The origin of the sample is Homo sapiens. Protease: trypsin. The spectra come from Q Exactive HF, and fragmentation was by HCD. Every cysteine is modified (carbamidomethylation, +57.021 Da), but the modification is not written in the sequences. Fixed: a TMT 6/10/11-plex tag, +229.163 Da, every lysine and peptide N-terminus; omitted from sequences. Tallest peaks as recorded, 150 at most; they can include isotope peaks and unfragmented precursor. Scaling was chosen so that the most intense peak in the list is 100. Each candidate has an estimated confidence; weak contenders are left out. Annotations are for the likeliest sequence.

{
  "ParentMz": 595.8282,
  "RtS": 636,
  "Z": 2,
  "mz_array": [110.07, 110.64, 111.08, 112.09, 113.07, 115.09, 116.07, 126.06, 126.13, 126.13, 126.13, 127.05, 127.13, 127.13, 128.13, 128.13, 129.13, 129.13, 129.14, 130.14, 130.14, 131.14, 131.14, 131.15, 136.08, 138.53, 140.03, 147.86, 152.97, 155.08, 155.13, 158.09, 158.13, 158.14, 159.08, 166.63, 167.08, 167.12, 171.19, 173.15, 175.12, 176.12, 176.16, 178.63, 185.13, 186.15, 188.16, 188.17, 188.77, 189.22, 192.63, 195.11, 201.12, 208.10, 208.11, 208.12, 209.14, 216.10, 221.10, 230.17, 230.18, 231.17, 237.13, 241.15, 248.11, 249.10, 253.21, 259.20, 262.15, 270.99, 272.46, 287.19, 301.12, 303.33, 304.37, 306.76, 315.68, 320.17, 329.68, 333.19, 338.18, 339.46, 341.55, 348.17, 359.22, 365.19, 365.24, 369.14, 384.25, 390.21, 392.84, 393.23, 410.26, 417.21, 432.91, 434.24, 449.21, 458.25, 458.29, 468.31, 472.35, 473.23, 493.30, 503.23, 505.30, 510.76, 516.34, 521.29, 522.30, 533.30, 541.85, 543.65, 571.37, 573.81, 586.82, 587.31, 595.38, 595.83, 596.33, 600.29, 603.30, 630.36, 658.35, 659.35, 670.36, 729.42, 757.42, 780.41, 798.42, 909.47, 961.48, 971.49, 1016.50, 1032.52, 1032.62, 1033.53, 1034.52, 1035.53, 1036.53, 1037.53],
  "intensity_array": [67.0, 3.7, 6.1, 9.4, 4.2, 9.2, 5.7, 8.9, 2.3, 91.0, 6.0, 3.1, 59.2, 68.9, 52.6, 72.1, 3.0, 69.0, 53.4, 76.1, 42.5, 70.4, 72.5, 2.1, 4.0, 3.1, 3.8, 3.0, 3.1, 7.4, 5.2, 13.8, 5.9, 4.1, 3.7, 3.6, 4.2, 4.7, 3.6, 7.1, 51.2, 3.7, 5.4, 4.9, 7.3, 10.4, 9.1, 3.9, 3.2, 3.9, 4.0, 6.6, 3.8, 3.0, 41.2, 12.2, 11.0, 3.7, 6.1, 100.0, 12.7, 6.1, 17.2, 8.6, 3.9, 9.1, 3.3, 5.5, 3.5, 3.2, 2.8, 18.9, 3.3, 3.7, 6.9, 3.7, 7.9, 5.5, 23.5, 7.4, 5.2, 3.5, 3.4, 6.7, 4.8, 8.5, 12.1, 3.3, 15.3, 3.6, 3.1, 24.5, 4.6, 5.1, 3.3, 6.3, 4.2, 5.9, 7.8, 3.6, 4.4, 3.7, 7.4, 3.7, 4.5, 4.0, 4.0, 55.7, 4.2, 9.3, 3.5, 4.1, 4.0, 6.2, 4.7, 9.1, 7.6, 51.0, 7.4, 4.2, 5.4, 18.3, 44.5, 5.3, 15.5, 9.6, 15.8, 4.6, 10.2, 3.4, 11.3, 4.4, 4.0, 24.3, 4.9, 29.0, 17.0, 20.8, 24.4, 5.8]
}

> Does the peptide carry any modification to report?
Nope.

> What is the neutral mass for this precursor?
Subtract 1.00728 from the m/z and multiply the result by 2: 1189.642 Da.

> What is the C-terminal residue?
Arginine (R).

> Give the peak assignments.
{"110.07": "H immonium", "111.08": "H immonium iso1", "112.09": "R-NH3 immonium", "126.13": "reporter", "126.13": "reporter", "126.13": "reporter", "127.13": "reporter", "127.13": "reporter", "128.13": "reporter", "128.13": "reporter", "129.13": "reporter", "129.13": "reporter", "129.14": "reporter", "130.14": "reporter", "130.14": "reporter", "131.14": "reporter", "131.14": "reporter", "131.15": "reporter", "136.08": "Y immonium", "158.09": "y1-NH3", "175.12": "y1", "176.12": "y1 iso1", "230.17": "tag ion", "231.17": "tag ion iso1", "320.17": "int. HVT-H2O", "333.19": "y3", "338.18": "int. HVT", "365.19": "int. QHV", "365.24": "a1", "393.23": "b1", "417.21": "y4-NH3", "434.24": "y4", "458.25": "b6++", "493.30": "a2", "521.29": "b2", "522.30": "b2 iso1", "533.30": "y5", "586.82": "prec-H2O++", "587.31": "prec-NH3++", "595.83": "prec++", "596.33": "prec++ iso1", "630.36": "a3", "658.35": "b3", "659.35": "b3 iso1", "670.36": "y6", "729.42": "a4", "757.42": "b4", "780.41": "y7-H2O", "798.42": "y7"}

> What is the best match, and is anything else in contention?
* YQHVTGTR [99%]

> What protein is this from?
Mitochondrial intermediate peptidase (MIPEP, Q99797), residues 510 to 517.

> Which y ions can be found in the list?
y1, y3, y4, y5, y6 and y7.

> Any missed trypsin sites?
The peptide contains none.